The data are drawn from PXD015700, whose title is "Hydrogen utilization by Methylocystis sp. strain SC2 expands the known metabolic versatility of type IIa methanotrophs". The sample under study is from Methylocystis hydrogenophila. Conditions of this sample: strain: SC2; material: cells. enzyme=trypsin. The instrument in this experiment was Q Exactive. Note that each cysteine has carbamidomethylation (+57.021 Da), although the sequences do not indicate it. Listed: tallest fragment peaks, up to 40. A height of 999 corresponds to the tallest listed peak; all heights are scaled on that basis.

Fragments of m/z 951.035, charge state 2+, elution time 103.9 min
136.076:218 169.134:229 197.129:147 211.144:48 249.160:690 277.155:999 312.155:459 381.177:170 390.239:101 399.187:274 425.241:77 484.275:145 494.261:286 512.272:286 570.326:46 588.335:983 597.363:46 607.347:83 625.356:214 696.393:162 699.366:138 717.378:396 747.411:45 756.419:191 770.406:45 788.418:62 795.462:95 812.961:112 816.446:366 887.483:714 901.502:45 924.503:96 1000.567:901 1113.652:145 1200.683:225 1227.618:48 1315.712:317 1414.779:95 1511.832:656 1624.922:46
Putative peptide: YLLPVDSIIAVEPGSTVK - high
Elemental formula: C88H145N19O27; Bonds covered: 11 of 17; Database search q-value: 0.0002; From protein: DNA-directed RNA polymerase subunit beta' (rpoC, A0A3G8M113); Residues: 1093-1110; Observed mass: 1900.055 Da; Order not shown by the fragments: Y1-L2, P13-K18
Fragment ions:
277.155 b2
588.335 y6
1000.567 y10
887.483 y9
249.160 a2
1511.832 y15
312.155 int. PVD
717.378 y7
816.446 y8
1315.712 y13
512.272 int. PVDSI
399.187 int. PVDS
169.134 int. PV-CO
1200.683 y12
136.076 Imm-Y
625.356 int. PVDSII
756.419 y15++
197.129 int. PV
1113.652 y11
699.366 y7-H2O
812.961 y16++
390.239 b3
1414.779 y14
425.241 int. LPVD
788.418 b7
211.144 int. LP
1624.922 y16
570.326 y6-H2O
747.411 y15-H2O++
770.406 b7-H2O
901.502 b8